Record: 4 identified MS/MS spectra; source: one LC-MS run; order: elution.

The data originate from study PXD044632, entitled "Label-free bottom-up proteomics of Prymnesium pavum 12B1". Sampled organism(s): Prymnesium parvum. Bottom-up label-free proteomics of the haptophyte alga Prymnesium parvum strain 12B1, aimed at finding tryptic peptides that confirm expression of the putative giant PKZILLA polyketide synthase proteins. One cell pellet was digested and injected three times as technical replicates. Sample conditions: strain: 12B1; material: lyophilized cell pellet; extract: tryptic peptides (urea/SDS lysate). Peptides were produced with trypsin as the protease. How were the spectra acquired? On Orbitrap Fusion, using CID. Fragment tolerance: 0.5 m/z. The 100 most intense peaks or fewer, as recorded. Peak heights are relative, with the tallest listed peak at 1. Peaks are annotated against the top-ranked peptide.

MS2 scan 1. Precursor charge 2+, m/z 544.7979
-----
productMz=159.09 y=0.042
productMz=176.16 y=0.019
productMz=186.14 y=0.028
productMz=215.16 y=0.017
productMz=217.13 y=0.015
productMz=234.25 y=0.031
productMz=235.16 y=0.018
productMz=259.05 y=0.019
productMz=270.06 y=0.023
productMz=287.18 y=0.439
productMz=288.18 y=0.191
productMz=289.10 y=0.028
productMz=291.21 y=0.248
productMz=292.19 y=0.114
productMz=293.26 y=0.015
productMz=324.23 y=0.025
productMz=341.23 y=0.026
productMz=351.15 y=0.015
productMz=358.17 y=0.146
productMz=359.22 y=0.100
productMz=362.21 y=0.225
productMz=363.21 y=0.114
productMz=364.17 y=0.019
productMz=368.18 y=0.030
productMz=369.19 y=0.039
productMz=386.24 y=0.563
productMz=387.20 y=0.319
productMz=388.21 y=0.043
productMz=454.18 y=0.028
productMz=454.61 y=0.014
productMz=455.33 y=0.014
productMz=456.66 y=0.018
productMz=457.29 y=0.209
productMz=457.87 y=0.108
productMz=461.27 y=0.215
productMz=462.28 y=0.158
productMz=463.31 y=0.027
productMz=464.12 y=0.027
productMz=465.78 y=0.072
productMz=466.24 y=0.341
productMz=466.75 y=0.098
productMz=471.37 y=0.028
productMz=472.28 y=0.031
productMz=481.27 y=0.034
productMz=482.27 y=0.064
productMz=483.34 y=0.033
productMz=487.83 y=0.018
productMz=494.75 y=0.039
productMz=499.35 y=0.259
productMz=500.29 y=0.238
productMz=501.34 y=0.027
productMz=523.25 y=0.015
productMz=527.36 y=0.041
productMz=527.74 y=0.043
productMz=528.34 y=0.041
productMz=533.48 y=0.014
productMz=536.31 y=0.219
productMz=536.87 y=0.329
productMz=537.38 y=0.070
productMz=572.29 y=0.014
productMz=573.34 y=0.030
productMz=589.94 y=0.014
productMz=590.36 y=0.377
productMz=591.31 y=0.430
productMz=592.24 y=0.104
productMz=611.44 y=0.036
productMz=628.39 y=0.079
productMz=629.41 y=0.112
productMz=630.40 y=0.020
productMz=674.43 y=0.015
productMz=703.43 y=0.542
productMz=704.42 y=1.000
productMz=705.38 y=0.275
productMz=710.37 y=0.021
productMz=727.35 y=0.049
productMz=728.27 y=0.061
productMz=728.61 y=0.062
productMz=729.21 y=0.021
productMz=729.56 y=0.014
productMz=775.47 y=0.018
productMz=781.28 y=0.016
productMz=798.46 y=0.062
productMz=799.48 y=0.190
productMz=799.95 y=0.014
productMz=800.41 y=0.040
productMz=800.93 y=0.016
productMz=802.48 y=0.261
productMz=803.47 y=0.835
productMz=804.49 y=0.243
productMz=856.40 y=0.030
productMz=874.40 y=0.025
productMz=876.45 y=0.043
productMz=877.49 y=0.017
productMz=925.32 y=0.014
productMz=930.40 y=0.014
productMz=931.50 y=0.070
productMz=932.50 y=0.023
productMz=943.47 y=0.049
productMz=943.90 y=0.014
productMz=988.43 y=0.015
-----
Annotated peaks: 159.09 b2; 234.25 y2; 270.06 b3-NH3; 287.18 b3; 291.21 y3; 358.17 a4; 362.21 y4; 368.18 b4-H2O; 369.19 b4-NH3; 386.24 b4; 461.27 y5; 466.24 y9^2+; 471.37 a5; 481.27 b5-H2O; 482.27 b5-NH3; 499.35 b5; 573.34 y6-NH3; 590.36 y6; 628.39 b6; 703.43 y7; 710.37 b7-NH3; 727.35 b7; 798.46 b8; 802.48 y8
Call: TGQVLEVAGSK
Confidence: very high
Theoretical neutral mass: 1087.5873 Da
Error: -5.6 ppm
Protein match: Vacuolar proton pump subunit B (AB1Y20_020079, A0AB34JWJ6)

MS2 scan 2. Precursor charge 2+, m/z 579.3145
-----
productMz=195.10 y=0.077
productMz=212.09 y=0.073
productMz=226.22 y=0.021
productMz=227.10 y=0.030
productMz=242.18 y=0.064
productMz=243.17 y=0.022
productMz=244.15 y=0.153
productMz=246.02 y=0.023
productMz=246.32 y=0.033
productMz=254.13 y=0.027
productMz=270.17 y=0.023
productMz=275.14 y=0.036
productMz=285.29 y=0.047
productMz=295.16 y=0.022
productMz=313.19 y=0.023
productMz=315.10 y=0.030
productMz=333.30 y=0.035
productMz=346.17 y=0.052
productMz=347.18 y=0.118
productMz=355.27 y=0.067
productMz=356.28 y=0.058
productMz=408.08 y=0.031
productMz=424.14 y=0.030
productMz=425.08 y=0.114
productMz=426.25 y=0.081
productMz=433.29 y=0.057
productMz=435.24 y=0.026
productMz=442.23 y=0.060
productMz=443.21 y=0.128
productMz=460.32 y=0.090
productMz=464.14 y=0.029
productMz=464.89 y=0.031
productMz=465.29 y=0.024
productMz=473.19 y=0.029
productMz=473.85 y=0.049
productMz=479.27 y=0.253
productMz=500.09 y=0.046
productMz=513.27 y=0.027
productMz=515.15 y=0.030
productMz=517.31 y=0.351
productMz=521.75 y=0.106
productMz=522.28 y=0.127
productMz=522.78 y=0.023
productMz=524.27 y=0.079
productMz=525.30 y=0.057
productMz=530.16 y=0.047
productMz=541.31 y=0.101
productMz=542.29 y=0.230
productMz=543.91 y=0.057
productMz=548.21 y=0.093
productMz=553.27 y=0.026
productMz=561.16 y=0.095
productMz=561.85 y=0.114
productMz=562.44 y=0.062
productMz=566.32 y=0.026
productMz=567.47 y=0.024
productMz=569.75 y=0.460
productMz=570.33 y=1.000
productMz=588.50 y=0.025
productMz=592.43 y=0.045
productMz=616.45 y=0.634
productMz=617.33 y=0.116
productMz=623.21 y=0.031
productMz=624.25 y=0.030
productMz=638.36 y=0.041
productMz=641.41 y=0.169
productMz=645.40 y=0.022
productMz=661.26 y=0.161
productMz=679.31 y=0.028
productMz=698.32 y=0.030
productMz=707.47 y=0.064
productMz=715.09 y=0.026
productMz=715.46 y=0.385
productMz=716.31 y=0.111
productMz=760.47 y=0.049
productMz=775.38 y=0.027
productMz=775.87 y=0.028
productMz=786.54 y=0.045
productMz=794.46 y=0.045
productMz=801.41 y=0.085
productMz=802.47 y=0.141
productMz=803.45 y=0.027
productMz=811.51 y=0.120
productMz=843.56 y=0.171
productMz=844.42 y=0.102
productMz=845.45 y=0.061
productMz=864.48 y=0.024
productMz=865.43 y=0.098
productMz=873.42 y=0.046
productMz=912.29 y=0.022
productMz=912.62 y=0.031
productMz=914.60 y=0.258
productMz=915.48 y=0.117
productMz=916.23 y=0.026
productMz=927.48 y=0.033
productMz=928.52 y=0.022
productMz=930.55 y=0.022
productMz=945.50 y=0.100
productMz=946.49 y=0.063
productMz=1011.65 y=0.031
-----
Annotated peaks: 226.22 b2-H2O; 227.10 b2-NH3; 244.15 b2; 246.32 y2; 315.10 b3; 347.18 y3; 355.27 b4-NH3; 443.21 b5; 460.32 y4; 517.31 y5; 521.75 y11^2+; 524.27 b6-H2O; 542.29 b6; 570.33 precursor-H2O^2+; 616.45 y6; 617.33 y6 isotope; 641.41 b7; 698.32 b8; 715.46 y7; 716.31 y7 isotope; 786.54 y8; 794.46 b9-NH3; 811.51 b9; 843.56 y9; 844.42 y9 isotope; 912.62 b10; 914.60 y10; 915.48 y10 isotope
Call: DQAGAVVGLTAR
Confidence: very high
Theoretical neutral mass: 1156.6200 Da
Error: -4.8 ppm
Protein match: glutamine--tRNA ligase (AB1Y20_008785, A0AB34ITD5)

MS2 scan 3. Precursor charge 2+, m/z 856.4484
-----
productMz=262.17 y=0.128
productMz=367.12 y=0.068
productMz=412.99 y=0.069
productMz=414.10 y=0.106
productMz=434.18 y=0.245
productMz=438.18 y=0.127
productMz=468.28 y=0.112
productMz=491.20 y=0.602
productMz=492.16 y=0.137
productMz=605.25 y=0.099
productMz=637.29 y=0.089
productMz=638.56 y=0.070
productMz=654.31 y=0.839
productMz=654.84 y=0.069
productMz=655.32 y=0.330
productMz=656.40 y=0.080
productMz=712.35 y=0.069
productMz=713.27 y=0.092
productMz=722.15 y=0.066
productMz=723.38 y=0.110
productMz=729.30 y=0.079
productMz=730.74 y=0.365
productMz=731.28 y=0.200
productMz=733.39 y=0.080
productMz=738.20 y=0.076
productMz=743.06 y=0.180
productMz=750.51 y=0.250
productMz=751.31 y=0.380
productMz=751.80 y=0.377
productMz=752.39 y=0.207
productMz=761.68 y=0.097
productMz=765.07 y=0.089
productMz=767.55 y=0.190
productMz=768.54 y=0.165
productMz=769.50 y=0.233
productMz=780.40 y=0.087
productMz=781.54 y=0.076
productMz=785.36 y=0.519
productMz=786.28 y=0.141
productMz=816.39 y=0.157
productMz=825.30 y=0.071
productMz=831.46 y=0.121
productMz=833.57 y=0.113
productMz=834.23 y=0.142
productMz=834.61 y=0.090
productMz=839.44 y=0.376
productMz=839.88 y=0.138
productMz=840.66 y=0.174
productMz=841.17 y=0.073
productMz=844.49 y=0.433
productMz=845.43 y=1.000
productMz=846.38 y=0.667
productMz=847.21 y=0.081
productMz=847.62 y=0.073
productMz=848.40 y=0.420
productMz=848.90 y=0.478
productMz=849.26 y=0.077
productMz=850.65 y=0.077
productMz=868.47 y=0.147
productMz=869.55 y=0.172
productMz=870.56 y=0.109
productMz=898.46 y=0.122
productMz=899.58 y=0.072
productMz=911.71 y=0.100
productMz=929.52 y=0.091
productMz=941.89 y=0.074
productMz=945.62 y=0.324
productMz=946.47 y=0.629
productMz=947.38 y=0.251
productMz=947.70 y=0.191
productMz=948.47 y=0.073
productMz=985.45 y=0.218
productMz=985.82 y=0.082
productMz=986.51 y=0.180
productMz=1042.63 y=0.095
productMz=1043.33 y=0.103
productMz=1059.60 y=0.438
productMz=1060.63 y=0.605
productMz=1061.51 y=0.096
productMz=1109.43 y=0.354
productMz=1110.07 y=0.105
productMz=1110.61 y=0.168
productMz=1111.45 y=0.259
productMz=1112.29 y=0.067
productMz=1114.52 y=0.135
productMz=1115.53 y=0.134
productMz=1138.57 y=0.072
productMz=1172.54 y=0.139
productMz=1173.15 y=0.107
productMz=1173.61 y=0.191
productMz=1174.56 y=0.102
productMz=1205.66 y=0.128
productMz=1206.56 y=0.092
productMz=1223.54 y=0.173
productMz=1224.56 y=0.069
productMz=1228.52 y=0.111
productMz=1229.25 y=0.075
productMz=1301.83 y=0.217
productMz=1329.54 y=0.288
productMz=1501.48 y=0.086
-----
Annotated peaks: 434.18 y4; 491.20 y5; 492.16 y5 isotope; 605.25 y7; 637.29 b6-NH3; 654.31 b6; 729.30 y9-H2O; 767.55 b7; 844.49 y10; 848.40 precursor-NH3^2+; 868.47 b8; 945.62 y11
Call: GNQIQILTPAAGGGEGTK
Confidence: high
Theoretical neutral mass: 1710.8901 Da
Error: -4.6 ppm
Protein match: PH domain-containing protein (AB1Y20_021745, A0AB34JLH7)

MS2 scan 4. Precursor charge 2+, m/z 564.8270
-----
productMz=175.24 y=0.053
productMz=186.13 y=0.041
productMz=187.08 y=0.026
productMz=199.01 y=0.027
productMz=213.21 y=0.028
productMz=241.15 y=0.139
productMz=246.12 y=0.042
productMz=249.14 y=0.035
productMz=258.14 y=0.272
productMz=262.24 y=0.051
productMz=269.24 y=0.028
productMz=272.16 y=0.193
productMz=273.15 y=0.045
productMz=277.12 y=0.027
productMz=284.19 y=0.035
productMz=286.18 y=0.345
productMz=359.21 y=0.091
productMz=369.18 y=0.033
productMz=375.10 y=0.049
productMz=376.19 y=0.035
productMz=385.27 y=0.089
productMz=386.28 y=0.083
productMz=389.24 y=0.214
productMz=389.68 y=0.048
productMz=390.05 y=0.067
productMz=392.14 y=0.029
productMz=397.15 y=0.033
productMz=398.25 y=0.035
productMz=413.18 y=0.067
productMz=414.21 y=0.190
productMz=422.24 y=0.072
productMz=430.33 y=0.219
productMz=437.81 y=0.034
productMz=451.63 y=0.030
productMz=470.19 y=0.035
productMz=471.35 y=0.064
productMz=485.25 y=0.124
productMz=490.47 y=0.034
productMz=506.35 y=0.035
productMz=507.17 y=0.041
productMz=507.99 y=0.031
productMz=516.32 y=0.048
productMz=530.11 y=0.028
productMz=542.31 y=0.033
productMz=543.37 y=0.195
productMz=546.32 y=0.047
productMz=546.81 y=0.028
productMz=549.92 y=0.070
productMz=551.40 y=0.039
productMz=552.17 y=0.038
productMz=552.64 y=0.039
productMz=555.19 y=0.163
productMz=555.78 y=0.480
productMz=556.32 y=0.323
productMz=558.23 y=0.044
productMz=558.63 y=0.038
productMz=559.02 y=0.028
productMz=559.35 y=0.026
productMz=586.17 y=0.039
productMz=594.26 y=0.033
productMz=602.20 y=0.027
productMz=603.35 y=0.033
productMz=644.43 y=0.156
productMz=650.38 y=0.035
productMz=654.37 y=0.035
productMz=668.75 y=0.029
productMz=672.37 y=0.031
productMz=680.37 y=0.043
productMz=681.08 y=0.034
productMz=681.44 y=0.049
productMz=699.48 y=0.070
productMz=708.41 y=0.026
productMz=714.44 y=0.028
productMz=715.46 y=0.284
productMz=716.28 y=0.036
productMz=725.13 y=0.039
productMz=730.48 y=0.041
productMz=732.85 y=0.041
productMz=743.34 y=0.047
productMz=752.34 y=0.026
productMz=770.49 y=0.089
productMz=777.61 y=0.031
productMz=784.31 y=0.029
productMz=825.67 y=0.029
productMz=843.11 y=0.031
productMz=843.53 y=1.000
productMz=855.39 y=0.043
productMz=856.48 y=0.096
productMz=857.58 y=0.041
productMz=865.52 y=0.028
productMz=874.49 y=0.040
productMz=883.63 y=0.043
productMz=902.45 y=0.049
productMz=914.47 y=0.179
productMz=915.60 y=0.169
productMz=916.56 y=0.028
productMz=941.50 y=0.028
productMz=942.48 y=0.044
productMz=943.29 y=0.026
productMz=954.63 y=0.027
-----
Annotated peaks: 246.12 y2; 258.14 a2; 272.16 y5^2+; 286.18 b2; 359.21 y3; 397.15 b3-NH3; 414.21 b3; 430.33 y4; 485.25 b4; 543.37 y5; 555.78 precursor-H2O^2+; 644.43 y6; 681.44 b6-H2O; 699.48 b6; 715.46 y7; 716.28 y7 isotope; 770.49 b7; 843.53 y8; 865.52 b8-H2O; 954.63 b9
Call: WVQATLAIAR
Confidence: very high
Theoretical neutral mass: 1127.6451 Da
Error: -5.0 ppm
Protein match: SEC63 domain-containing protein (AB1Y20_009660, A0AB34K2R6)